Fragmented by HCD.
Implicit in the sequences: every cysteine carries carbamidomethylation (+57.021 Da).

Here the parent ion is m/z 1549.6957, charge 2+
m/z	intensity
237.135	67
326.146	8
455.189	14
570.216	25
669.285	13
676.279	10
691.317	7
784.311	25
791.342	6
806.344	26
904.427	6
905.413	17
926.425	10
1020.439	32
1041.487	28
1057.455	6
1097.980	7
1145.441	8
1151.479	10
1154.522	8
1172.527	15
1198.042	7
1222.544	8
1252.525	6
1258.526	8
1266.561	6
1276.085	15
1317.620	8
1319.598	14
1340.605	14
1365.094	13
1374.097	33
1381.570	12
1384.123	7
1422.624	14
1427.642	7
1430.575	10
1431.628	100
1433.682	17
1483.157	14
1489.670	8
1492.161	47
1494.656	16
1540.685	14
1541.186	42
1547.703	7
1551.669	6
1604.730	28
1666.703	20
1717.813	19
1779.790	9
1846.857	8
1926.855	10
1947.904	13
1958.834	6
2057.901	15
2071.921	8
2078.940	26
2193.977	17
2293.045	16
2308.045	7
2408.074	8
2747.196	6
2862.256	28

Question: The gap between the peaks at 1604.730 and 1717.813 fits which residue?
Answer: The spacing comes out at 113.083. That corresponds to leucine or isoleucine (L/I), residue mass 113.084.

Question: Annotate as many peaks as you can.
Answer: 237.135 is b2 | 326.146 is internal-PNN | 455.189 is internal-PNNE | 570.216 is internal-PNNED | 669.285 is internal-PNNEDV | 691.317 is b6 | 791.342 is y8 | 806.344 is b7 | 904.427 is y9 | 905.413 is b8 | 1020.439 is b9 | 1041.487 is y10 | 1097.980 is b19++ | 1151.479 is b10 | 1154.522 is b20++ | 1172.527 is y11 | 1198.042 is b21++ | 1252.525 is b11 | 1276.085 is b23++ | 1319.598 is y12 | 1340.605 is b24++ | 1374.097 is y25-H2O++ | 1381.570 is b12 | 1384.123 is b25++ | 1422.624 is y26-H2O++ | 1427.642 is b26++ | 1431.628 is y26++ | 1483.157 is b27-H2O++ | 1492.161 is b27++ | 1494.656 is b13 | 1540.685 is prec-H2O++ | 1541.186 is prec-NH3++ | 1547.703 is y14 | 1551.669 is b14 | 1604.730 is y15 | 1666.703 is b15 | 1717.813 is y16 | 1779.790 is b16 | 1846.857 is y17 | 1926.855 is b17 | 1947.904 is y18 | 2057.901 is b18 | 2078.940 is y19 | 2193.977 is y20 | 2293.045 is y21 | 2308.045 is b20 | 2408.074 is y22 | 2747.196 is y25-H2O | 2862.256 is y26

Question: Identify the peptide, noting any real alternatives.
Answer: HVPNNEDVDMTELGDLFMHLSGVESSEP
Probability: 0.99

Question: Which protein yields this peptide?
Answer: E3 ubiquitin-protein ligase makorin-2 (MKRN2, Q9H000), residues 389 to 416.

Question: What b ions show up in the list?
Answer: b2, b6, b7, b8, b9, b10, b11, b12, b13, b14, b15, b16, b17, b18, b19, b20, b21, b23, b24, b25, b26 and b27.

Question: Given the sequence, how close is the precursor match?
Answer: m/z (calc) = 1549.6895; error = +4.0 ppm.

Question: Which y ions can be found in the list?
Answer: y8, y9, y10, y11, y12, y14, y15, y16, y17, y18, y19, y20, y21, y22 and y26.